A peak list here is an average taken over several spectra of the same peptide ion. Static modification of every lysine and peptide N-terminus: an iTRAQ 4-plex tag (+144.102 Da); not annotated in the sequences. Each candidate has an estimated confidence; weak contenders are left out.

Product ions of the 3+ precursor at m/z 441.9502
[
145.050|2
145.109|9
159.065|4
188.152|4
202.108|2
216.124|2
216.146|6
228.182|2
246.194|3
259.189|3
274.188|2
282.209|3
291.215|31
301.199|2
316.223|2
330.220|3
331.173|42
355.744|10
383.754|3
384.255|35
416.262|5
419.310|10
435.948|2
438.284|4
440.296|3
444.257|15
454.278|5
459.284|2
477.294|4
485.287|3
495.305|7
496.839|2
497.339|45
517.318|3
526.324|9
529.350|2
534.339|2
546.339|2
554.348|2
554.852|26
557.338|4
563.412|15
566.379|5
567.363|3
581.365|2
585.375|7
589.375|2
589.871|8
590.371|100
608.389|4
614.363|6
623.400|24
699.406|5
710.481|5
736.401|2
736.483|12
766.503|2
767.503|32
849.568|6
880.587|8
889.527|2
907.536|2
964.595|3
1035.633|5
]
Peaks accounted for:
ion	m/z
y1	291.215
y2	563.412
y2^2	282.209
y3	710.481
y3^2	355.744
y4	767.503
y4^2	384.255
y5	880.587
y6^2	497.339
y7^2	554.852
b1	216.146
b2	331.173
b3	444.257
b4	557.338
b5	614.363
b7^2	517.318
y1-NH3	274.188
y7-NH3^2	546.339
a1	188.152
a3	416.262
a4	529.350
parent-H2O^3	435.948
internal-GFK	477.294
internal-IGFK	590.371
tag ion	145.109
Leading candidate: ADIIGFKK
Certainty: 99%
Calculated monoisotopic mass: 1322.8287 Da
Explained intensity: 71%
Bond coverage: 7 of 7
Order taken from the database: none

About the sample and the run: The sample was obtained from Plasmodium falciparum. Fragmentation = HCD.